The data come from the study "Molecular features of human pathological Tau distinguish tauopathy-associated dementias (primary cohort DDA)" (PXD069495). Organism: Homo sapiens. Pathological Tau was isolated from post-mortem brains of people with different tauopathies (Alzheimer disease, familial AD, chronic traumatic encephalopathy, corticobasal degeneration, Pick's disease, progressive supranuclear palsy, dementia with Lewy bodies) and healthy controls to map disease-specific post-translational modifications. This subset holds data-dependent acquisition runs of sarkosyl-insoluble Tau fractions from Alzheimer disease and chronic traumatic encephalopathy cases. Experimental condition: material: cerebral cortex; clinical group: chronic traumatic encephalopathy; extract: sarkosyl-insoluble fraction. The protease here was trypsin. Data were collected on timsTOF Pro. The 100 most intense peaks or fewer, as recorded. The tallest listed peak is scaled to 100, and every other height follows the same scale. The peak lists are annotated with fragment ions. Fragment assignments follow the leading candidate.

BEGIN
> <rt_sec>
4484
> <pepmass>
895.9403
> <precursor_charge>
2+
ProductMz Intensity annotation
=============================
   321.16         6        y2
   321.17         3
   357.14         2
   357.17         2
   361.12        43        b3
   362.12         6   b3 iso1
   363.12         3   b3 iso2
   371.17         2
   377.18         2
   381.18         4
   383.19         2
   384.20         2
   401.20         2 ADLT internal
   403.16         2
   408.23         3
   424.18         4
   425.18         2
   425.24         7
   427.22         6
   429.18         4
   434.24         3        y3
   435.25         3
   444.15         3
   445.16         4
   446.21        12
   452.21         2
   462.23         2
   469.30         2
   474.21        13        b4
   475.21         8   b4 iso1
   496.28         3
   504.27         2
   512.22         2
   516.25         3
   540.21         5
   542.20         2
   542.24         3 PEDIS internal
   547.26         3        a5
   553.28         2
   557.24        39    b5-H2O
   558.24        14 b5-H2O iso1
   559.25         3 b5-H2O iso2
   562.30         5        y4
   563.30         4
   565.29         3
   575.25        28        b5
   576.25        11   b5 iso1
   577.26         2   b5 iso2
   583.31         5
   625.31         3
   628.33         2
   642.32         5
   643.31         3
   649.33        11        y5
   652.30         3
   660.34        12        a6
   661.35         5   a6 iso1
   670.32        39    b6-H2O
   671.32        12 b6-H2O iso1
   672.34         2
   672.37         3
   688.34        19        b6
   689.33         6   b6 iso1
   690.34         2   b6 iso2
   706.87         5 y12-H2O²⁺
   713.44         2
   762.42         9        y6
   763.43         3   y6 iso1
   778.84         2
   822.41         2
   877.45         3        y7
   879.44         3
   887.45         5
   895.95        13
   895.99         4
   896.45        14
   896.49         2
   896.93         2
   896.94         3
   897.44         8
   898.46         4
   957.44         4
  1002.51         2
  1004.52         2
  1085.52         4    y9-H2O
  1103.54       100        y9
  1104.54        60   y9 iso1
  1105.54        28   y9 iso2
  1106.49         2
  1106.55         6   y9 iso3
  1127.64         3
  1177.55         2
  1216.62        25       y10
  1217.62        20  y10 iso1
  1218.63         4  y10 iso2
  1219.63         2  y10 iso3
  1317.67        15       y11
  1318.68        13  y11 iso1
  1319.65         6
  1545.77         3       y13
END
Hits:
1) C[Propionamide]ADLTLPEDISQLC[Propionamide]K (high)
Molecular formula: C75H127N19O27S2
Mass error: +3.9 ppm
Share of listed intensity explained: 73%
Cleavages seen: 11 of 14
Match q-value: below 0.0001
Protein: TBC domain-containing protein kinase-like protein (TBCK, Q8TEA7)
Position in protein: 296-310
Protein's organism: Homo sapiens
Stretches of unproven order: C1-A2, P7-E8, C14-K15